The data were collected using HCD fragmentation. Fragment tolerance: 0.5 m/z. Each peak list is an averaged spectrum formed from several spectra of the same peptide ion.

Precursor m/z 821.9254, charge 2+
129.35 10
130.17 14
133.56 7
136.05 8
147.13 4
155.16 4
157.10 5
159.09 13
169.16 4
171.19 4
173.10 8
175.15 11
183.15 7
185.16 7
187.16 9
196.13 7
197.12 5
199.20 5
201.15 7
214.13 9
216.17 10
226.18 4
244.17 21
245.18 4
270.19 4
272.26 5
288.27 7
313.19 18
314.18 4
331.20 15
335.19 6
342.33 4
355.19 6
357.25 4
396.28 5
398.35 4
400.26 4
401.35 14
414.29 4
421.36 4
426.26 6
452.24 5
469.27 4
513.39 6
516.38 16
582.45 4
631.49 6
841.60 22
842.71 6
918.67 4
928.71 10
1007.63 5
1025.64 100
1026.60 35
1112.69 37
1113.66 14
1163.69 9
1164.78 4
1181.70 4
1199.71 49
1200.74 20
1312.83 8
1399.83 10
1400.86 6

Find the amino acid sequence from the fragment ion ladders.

Precursor (2+) at m/z 821.9254: neutral mass 1641.836 Da.

The y ladder begins at 19.018 (water plus a proton) and is read from the C-terminus:
y1 175.15: +156.13 = R
y2 288.27: +113.12 = L/I
y3 401.35: +113.08 = L/I
y4 516.38: +115.03 = D
y5 631.49: +115.11 = D
y7 841.60: +210.11 = a gap that could be L/I + P
y8 928.71: +87.11 = S
y9 1025.64: +96.93 = P
y10 1112.69: +87.05 = S
y11 1199.71: +87.02 = S
y12 1312.83: +113.12 = L/I
y13 1399.83: +87.00 = S
Delta mass, final y ion to intact peptide (MH+): 243.01 = a gap that could be D + K/Q, or E + N, or G + W, or R + S

Here is the b series, read from the N-terminus and starting from a proton (1.007):
b2 244.17: +243.16 = a gap that could be D + K/Q, or E + N, or G + W, or R + S
b3 331.20: +87.03 = S

Partial sequence: (243.16 Da)SLSSPS(210.11 Da)DDLLR. Leu and Ile weigh the same, so both are written L.

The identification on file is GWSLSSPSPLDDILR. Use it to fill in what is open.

243.16: GW, 243.101 by calculation
210.11: PL, 210.137 by calculation
The peptide's calculated mass is 1641.836 Da.

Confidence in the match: 0.99
Peaks accounted for: y1-H2O at 157.10; imm W at 159.09; y1 at 175.15; a2 at 216.17; b2-H2O at 226.18; b2 at 244.17; y2-H2O at 270.19; y2 at 288.27; b3-H2O at 313.19; b3 at 331.20; y3 at 401.35; y7^2 at 421.36; b4-H2O at 426.26; y4 at 516.38; y5 at 631.49; y7 at 841.60; y7 M+1 at 842.71; y8 at 928.71; y9-H2O at 1007.63; y9 at 1025.64; y9 M+1 at 1026.60; y10 at 1112.69; y10 M+1 at 1113.66; y11-H2O at 1181.70; y11 at 1199.71; y11 M+1 at 1200.74; y12 at 1312.83; y13 at 1399.83; y13 M+1 at 1400.86